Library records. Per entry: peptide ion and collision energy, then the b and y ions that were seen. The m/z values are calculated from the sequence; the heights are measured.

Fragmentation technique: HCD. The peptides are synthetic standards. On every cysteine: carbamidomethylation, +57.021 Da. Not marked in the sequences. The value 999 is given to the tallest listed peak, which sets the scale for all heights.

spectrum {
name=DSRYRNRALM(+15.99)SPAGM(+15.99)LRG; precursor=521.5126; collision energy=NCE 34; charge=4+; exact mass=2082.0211
# mass	relative abundance	annotation
232.140	118	y2
316.830	98	b7^3
345.224	314	y3
359.189	499	y7^2
427.216	490	b10^3
456.226	596	b11^3
488.577	147	b12^3
492.260	155	y4
510.260	195	b8^2
512.256	589	b13^3
531.263	425	b14^3
549.281	999	y5
580.275	136	b15^3
617.970	122	b16^3
620.318	725	y6
640.320	127	b10^2
703.356	127	y13^2
717.371	593	y7
796.392	117	b14^2
}

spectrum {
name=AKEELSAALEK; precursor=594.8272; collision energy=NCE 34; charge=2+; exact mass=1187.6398
# mass	relative abundance	annotation
147.113	462	y1
200.139	619	b2
276.155	414	y2
329.182	331	b3
389.239	465	y3
458.225	86	b4
460.277	333	y4
531.314	217	y5
559.309	362	y10^2
571.309	94	b5
618.346	571	y6
658.341	69	b6
729.378	133	b7
731.430	397	y7
800.415	214	b8
860.472	480	y8
913.499	104	b9
989.515	999	y9
1042.542	21	b10
}

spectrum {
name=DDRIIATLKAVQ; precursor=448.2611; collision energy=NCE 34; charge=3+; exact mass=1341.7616
# mass	relative abundance	annotation
147.076	486	y1
194.085	29	b3^2
231.061	19	b2
246.145	82	y2
250.627	8	b4^2
279.684	15	y5^2
307.169	12	b5^2
317.182	18	y3
330.208	17	y6^2
342.687	19	b6^2
387.162	668	b3
445.277	305	y4
500.246	999	b4
513.801	9	b9^2
549.319	169	b10^2
558.361	231	y5
598.854	52	b11^2
613.330	460	b5
659.409	164	y6
684.367	279	b6
730.446	113	y7
785.415	97	b7
898.499	163	b8
1026.594	17	b9
}

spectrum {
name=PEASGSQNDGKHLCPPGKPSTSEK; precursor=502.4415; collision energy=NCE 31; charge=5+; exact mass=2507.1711
# mass	relative abundance	annotation
147.113	205	y1
227.103	376	b2
276.155	28	y2
298.140	286	b3
324.664	551	y6^2
343.185	77	y10^3
363.187	51	y3
385.172	97	b4
396.529	19	y11^3
442.193	214	b5
464.235	122	y4
465.748	222	y9^2
479.910	117	y13^3
494.553	92	b14^3
514.275	999	y10^2
526.904	30	b15^3
529.225	168	b6
541.615	229	y15^3
551.267	184	y5
579.958	305	y16^3
594.290	141	y11^2
604.768	83	b12^2
617.972	517	y17^3
620.960	44	b18^3
648.320	549	y6
650.832	67	y12^2
653.311	27	b19^3
657.284	57	b7
660.658	41	y18^3
661.310	77	b13^2
689.669	49	y19^3
708.676	88	y20^3
719.361	226	y13^2
737.687	92	y21^3
741.326	76	b14^2
811.920	38	y15^2
833.436	78	y8
930.489	113	y9
1027.542	107	y10
1187.573	25	y11
}

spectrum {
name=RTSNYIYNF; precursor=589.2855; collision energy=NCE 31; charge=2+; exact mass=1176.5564
# mass	relative abundance	annotation
166.086	264	y1
280.129	265	y2
459.231	228	b4
622.294	835	b5
735.378	999	b6
898.442	532	b7
1012.485	176	b8
}

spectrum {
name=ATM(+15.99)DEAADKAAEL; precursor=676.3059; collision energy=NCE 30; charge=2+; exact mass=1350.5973
# mass	relative abundance	annotation
132.102	590	y1
173.092	540	b2
261.145	456	y2
320.127	273	b3
332.182	153	y3
403.219	68	y4
435.154	503	b4
475.200	160	b9^2
510.719	552	b10^2
531.314	335	y5
546.237	80	b11^2
564.197	476	b5
590.264	302	y11^2
610.759	260	b12^2
635.234	263	b6
640.787	174	y12^2
646.341	532	y6
706.271	195	b7
717.378	823	y7
788.415	999	y8
821.298	198	b8
917.457	326	y9
949.393	112	b9
1020.430	359	b10
1032.484	665	y10
1091.467	549	b11
1179.520	165	y11
1220.510	190	b12
}

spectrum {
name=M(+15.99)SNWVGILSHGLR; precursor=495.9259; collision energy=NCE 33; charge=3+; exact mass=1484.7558
# mass	relative abundance	annotation
175.119	127	y1
235.075	309	b2
241.645	245	y4^2
285.161	232	y5^2
288.203	37	y2
341.703	404	y6^2
345.224	338	y3
349.118	138	b3
398.245	107	y7^2
426.756	892	y8^2
476.290	502	y9^2
482.283	366	y4
535.197	103	b4
569.315	999	y5
626.352	62	y11^2
634.265	17	b5
669.867	52	y12^2
682.399	671	y6
691.287	61	b6
795.484	97	y7
804.371	22	b7
852.505	740	y8
951.573	232	y9
1137.653	11	y10
}

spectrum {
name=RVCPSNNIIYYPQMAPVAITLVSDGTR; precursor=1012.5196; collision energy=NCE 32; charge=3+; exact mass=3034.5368
# mass	relative abundance	annotation
175.119	146	y1
276.167	26	y2
333.188	573	y3
414.693	179	b7^2
416.207	117	b3
448.215	79	y4
471.235	199	b8^2
527.777	144	b9^2
535.247	165	y5
609.308	107	b10^2
614.848	49	y12^2
634.315	153	y6
714.335	33	b6
747.400	107	y7
828.378	262	b7
848.447	303	y8
941.462	269	b8
961.531	127	y9
1032.568	179	y10
1054.546	358	b9
1217.609	314	b10
1218.633	430	y22^2
1228.690	999	y12
1299.727	219	y13
1380.673	371	b11
1380.696	371	b25^2
1430.767	105	y14
1655.879	162	y16
1807.862	44	b15
}

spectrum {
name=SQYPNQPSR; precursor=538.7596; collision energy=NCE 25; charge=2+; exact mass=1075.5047
# mass	relative abundance	annotation
175.119	9	y1
216.098	999	b2
262.151	5	y2
301.156	3	y5^2
349.683	103	y6^2
359.204	145	y3
379.161	308	b3
431.214	392	y7^2
476.214	4	b4
487.262	18	y4
495.244	10	y8^2
590.257	4	b5
601.305	32	y5
698.358	904	y6
718.315	32	b6
815.368	1	b7
861.421	403	y7
902.400	1	b8
}